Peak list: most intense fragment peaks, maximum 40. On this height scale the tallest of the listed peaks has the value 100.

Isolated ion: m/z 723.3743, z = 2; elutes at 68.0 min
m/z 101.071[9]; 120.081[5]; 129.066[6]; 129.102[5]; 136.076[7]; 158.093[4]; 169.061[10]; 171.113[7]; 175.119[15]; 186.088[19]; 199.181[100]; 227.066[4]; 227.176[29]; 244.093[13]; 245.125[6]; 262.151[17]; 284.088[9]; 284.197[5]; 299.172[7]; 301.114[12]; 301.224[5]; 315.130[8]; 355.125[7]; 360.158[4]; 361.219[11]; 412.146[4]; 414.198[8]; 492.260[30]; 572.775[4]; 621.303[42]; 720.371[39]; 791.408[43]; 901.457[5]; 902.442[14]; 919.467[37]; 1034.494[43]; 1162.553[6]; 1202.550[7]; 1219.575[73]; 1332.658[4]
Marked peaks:
mz,ion
175.12,y1
262.15,y2
361.22,y3
492.26,y4
621.30,y5
720.37,y6
791.41,y7
919.47,y8
1034.49,y9
1162.55,y10
1219.58,y11
1332.66,y12
227.18,b2
284.20,b3
158.09,y1-NH3
245.13,y2-NH3
901.46,y8-H2O
902.44,y8-NH3
572.78,y10-H2O++
1202.55,y11-NH3
199.18,a2
171.11,int(IG)
186.09,int(GQ)
244.09,int(QD)
299.17,int(IGQ)
301.11,int(GQD)
315.13,int(DQA)
360.16,int(VEM)
414.20,int(IGQD)
101.07,immonium Q
Assignment: IIGQDQAVEMVSR (0.99)
PTMs: none; Calculated mass: 1444.7344 Da; Cleavages seen: 12 of 12; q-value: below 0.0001; Protein: ATP-dependent Clp protease ATP-binding subunit ClpL (clpL, Q99R88); Taxon: Staphylococcus aureus

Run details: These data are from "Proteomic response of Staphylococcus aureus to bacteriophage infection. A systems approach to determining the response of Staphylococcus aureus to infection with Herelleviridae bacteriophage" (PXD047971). The sample comes from Staphylococcus aureus. Cells were lysed with lysostaphin and deoxycholate, reduced with TCEP, alkylated with chloroacetamide, precipitated with chloroform-methanol, digested with trypsin and desalted on C18. Analysis was by nanoLC reversed-phase C18 on a Q Exactive HF-X with nano-ESI. Experimental condition: strain: SA191REV (sequence type 239); material: cells; medium: LB. The digestion used trypsin.